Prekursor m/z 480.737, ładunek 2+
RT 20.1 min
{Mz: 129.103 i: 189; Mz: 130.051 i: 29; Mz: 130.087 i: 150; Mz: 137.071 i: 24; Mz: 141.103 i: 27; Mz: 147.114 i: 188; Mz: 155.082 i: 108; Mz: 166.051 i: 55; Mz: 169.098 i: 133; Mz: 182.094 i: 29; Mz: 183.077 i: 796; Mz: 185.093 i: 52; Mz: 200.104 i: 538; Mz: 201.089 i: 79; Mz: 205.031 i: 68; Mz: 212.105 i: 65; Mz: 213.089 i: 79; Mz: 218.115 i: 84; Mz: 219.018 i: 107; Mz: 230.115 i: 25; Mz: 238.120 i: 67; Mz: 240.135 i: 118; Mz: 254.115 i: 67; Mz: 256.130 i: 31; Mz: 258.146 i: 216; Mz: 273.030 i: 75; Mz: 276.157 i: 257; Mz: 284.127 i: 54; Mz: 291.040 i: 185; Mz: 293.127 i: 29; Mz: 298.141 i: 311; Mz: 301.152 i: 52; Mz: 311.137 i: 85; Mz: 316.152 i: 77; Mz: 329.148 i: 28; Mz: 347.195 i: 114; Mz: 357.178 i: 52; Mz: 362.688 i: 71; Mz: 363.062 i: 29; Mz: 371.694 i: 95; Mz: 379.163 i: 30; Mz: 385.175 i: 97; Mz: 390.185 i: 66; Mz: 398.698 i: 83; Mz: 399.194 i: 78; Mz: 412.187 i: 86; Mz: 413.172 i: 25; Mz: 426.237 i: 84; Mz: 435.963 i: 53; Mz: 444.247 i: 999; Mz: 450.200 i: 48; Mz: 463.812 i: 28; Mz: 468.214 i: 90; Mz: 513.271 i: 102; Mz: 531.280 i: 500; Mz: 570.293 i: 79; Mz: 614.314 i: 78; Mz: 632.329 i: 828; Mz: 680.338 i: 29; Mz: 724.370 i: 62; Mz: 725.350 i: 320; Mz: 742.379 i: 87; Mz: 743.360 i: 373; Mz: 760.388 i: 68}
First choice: (ac)-SAQTSPAEK
Match confidence: confident
Modified residues: acetylation on the N-terminus; Calculated monoisotopic mass: 959.4560 Da; Cleavages seen: 8 of 8; Protein: Zinc finger FYVE domain-containing protein 1 (ZFYVE1, Q9HBF4); Precursor neutral mass: 959.459 Da
Annotation:
y1-H2O	129.103
b1	130.051
y1-NH3	130.087
internal PA-CO	141.103
y1	147.114
internal PA	169.098
b2-H2O	183.077
internal SP	185.093
internal AQ	200.104
b2	201.089
internal QT-H2O	212.105
internal QT	230.115
internal SPA-H2O	238.120
internal SPA	256.130
y2-H2O	258.146
y2	276.157
internal PAE	298.141
a3	301.152
b3-H2O	311.137
b3	329.148
y3	347.195
internal TSPA	357.178
y7-H2O²⁺	371.694
internal SPAE	385.175
b4-H2O	412.187
b4-NH3	413.172
y4-H2O	426.237
y4	444.247
y5-H2O	513.271
y5	531.280
y6-H2O	614.314
y6	632.329
y7-H2O	742.379
y7-NH3	743.360
y7	760.388

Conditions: Derived from Homo sapiens. The peptides come from proteins digested with trypsin. Dissociation method: HCD.